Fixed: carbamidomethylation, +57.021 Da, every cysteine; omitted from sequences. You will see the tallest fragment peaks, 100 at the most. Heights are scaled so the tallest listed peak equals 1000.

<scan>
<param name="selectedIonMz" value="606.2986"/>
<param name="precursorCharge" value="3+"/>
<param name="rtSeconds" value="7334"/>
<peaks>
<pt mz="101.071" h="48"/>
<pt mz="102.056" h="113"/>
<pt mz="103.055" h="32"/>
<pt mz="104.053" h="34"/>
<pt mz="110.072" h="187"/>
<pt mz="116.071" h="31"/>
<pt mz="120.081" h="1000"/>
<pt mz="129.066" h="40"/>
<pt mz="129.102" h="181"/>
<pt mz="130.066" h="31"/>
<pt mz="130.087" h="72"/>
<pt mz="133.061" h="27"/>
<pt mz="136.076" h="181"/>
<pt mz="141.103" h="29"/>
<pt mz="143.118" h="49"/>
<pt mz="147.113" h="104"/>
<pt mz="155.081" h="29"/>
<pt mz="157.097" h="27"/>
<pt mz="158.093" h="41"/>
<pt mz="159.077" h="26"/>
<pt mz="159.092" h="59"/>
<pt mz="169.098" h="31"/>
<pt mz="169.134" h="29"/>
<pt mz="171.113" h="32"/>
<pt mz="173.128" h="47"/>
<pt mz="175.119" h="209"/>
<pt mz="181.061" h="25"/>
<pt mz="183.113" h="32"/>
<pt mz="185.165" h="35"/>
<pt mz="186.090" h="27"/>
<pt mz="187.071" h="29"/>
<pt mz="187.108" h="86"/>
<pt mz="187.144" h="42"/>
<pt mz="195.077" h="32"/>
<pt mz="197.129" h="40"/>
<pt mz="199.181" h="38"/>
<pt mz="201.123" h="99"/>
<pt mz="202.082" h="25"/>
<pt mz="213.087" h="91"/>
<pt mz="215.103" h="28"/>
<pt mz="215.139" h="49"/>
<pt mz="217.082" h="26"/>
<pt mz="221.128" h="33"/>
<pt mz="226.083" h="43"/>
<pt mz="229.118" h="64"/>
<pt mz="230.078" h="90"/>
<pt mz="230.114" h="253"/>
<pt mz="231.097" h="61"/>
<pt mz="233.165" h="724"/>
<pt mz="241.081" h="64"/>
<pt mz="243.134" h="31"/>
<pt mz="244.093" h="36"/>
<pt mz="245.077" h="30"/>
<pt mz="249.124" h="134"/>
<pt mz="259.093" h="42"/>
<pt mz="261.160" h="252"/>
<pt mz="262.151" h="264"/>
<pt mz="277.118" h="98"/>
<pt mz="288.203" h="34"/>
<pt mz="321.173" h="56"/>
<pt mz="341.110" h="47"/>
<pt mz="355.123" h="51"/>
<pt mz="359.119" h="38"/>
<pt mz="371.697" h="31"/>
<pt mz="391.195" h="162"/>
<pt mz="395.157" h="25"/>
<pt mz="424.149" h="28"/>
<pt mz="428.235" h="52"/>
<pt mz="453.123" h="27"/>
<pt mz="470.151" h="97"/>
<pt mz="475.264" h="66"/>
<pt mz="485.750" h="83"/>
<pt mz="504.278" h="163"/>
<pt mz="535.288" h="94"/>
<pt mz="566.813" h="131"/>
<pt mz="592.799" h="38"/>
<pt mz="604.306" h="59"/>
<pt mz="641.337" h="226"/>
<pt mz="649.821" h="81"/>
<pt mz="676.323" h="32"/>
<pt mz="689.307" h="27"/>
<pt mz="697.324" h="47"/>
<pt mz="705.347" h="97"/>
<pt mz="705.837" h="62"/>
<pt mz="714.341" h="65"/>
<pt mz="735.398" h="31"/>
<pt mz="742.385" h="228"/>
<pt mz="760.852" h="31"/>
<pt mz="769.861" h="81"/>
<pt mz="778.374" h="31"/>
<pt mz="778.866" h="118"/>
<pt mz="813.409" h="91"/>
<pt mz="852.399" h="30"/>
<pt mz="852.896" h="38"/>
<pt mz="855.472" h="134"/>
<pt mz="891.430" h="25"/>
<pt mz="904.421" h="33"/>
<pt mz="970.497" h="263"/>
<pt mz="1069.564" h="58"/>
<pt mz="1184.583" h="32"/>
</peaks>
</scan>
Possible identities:
  LFEENDVN[+0.9840]LTHIESR [99%]
Modifications: deamidation on N8
Share of listed intensity explained: 69%
Bond coverage: 14 of 14
Source protein: Phenylalanine-4-hydroxylase (PAH, P00439)
Neutral mass: 1815.874 Da
Assigned peaks: 102.06 (immonium E); 110.07 (immonium H); 120.08 (immonium F); 158.09 (y1-NH3); 175.12 (y1); 187.11 (DV-CO internal); 187.14 (LT-CO internal); 197.13 (LT-H2O internal); 201.12 (N[+0.9840]L-CO internal); 202.08 (ND-CO internal); 215.10 (DV internal); 215.14 (LT internal); 217.08 (ES internal); 226.08 (EN-H2O internal); 229.12 (N[+0.9840]L internal); 230.08 (ND internal); 231.10 (EE-CO internal); 233.17 (a2); 241.08 (EE-H2O internal); 243.13 (IE internal); 244.09 (EN internal); 249.12 (FE-CO internal); 259.09 (EE internal); 261.16 (b2); 262.15 (y2); 277.12 (FE internal); 321.17 (y5²⁺); 341.11 (END-H2O internal); 359.12 (END internal); 371.70 (y6²⁺); 391.20 (y3); 428.24 (y7²⁺); 485.75 (y8²⁺); 504.28 (y4); 535.29 (y9²⁺); 592.80 (y10²⁺); 641.34 (y5); 649.82 (y11²⁺); 705.84 (y12-NH3²⁺); 714.34 (y12²⁺); 742.39 (y6); 769.86 (b13-NH3²⁺); 778.37 (b13²⁺); 778.87 (y13²⁺); 852.40 (y14²⁺); 852.90 (y14²⁺ M+1); 855.47 (y7); 970.50 (y8); 1069.56 (y9); 1184.58 (y10)

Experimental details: Origin (species): Homo sapiens. Conditions of this sample: method: Q Exactive, LC-MS/MS. The peptides come from proteins digested with trypsin. The data were collected using HCD fragmentation.